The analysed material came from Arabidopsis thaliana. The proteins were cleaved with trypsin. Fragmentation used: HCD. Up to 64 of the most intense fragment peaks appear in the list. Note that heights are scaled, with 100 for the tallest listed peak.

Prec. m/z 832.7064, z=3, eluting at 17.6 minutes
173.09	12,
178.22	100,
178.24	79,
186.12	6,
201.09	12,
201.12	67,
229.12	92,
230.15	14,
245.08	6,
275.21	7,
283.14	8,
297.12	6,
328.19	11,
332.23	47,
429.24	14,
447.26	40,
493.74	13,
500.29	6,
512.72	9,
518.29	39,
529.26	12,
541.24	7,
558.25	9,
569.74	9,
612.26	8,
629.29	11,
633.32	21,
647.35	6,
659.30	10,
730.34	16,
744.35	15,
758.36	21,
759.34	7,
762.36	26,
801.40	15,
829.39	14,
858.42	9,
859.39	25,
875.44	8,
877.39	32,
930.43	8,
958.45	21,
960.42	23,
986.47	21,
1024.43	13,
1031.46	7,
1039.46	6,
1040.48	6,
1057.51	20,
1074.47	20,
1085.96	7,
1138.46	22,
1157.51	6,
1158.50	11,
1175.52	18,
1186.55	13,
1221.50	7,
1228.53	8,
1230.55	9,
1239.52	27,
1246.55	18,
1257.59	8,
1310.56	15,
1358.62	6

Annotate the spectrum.
y2 +KK 275.21; y3 +G 332.23; y4 +D 447.26; y5 +A 518.29; y6 +D 633.32; y7 +E 762.36; y8 +D 877.39; y9 +M[Oxidation] 1024.43; y9(2+) 512.72; y10 +N 1138.46; y10(2+) 569.74; y11 +T 1239.52; y12 +A 1310.56; b2 +VE 229.12; b3 +V 328.19; b4 +T 429.24; b7 +KDE 801.40; b8 +G 858.42; b9 +Q 986.47; b9(2+) 493.74; b10 +A 1057.51; b10(2+) 529.26; b11 +E 1186.55; b12 +A 1257.59; b22(2+) 1175.52; y5-H2O 500.29; y7-H2O 744.35; y8-H2O 859.39; y9-CH4SO 960.42; y10-CH4SO 1074.47; y11-H2O 1221.50; y12-CH4SO 1246.55; b10-NH3 1040.48; a2 201.12; internal-AT 173.09; internal-GK 186.12; internal-AE 201.09; internal-TK 230.15; internal-DE 245.08

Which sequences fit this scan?
VEVTKDEGQAEATNM[Oxidation]DEDADGKK, almost certain

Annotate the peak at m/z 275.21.
m/z 275.21 is assigned as y2, that is, the last 2 residues (KK), charge 1+.

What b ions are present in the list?
b2, b3, b4, b7, b8, b9, b10, b11, b12 and b22.

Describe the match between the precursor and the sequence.
The calculated m/z equals 832.7063; accordingly, the error equals +0.2 ppm.

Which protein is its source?
DEK domain-containing chromatin-associated protein 3 (DEK3, Q9SUA1), residues 90 to 112 (other genes whose proteins hold it: 4).